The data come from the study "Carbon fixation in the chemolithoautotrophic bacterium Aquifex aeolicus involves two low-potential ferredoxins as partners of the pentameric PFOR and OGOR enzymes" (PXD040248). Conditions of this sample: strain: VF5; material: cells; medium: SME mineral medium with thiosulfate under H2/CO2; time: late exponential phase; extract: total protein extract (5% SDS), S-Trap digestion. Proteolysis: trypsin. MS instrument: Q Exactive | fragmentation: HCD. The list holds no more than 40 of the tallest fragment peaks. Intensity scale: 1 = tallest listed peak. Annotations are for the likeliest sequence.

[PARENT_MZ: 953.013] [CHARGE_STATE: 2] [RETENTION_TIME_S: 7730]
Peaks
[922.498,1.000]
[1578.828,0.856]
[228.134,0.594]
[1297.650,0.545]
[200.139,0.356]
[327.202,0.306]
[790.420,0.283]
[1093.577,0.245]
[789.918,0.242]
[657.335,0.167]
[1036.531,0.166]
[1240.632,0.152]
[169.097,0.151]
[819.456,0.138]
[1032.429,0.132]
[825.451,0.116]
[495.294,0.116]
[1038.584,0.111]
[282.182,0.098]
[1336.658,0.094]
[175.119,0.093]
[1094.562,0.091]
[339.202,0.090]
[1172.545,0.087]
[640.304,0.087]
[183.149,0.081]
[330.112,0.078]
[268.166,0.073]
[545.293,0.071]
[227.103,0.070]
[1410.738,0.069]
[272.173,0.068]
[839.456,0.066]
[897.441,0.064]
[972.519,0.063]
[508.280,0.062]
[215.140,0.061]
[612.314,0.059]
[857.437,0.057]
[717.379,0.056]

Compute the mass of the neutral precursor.
It comes to 1904.011 Da, via (m/z − 1.00728) × 2.

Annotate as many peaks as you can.
175.12 y1 +R, 825.45 y7, 922.50 y8 +P, 1240.63 y11 +FGN, 1297.65 y12 +G, 1410.74 y13 +I, 1578.83 y15 +PA, 789.92 y15++, 839.46 y16++ +V, 228.13 b2 +NI, 327.20 b3 +V, 495.29 b5 +PA, 200.14 a2, 169.10 int(PA), 227.10 int(PE), 268.17 int(VPA), 282.18 int(PAI), 339.20 int(PAIG), 790.42 y15++ isotope

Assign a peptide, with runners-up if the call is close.
NIVPAIGFGNPPPEVVER - 99%

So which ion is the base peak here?
The peak at m/z 922.498 belongs to y8, i.e. the last 8 residues (PPPEVVER), charge 1+.